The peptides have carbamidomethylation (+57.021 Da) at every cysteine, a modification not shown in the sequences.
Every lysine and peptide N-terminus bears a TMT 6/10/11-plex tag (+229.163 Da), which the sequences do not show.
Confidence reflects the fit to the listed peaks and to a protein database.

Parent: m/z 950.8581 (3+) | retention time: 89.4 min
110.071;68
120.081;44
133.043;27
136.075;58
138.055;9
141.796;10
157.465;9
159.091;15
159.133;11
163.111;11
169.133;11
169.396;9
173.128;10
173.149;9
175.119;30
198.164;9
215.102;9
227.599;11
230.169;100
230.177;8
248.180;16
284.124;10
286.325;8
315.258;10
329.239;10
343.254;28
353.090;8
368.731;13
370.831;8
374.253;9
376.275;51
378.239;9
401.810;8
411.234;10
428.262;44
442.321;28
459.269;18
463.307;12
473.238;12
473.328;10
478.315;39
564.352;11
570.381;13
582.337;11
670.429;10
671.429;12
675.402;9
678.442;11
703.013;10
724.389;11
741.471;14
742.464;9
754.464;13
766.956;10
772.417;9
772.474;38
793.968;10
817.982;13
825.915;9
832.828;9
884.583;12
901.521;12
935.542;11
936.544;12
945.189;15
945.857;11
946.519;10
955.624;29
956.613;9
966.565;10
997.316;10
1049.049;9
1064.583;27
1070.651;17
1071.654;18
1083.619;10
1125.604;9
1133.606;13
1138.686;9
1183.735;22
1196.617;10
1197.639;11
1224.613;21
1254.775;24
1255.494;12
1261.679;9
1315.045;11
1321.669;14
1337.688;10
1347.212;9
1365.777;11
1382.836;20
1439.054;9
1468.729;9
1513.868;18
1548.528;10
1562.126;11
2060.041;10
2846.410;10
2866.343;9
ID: LVQTTYECLMQAIDAVKPGVR [secure]
Modified residues: only the fixed ones | Elemental formula: C120[13C]8H214N30[15N]2O36S2 | Theoretical neutral mass: 2849.5549 Da | Precursor error: -0.9 ppm | Bonds covered: 17 of 20 | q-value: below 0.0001 | Measured neutral mass: 2849.552 Da
Identified fragments:
tag ion	230.169
imm. Y	136.075
y4	428.262
y7^2+	478.315
b5	772.474
y1	175.119
y7	955.624
b2	442.321
b1	343.254
imm. C(cam)	133.043
b7	1064.583
y10	1254.775
y9	1183.735
b8	1224.613
y11	1382.836
y8 M+1	1071.654
y12	1513.868
y8	1070.651
parent-NH3^3+	945.189
b5-H2O	754.464
b3	570.381
b6 M+1	936.544
b4	671.429
y6	884.583
b6	935.542
y4-NH3	411.234
y19-NH3^2+	1196.617
b9	1337.688
a1	315.258
b10	1468.729

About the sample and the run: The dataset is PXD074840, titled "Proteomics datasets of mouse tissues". Sample species: Mus musculus. Sample conditions: strain: C57BL/6N; sex: male and female mixed in TMT set. The peptides come from proteins digested with trypsin. Measured on Orbitrap Exploris 240 (HCD).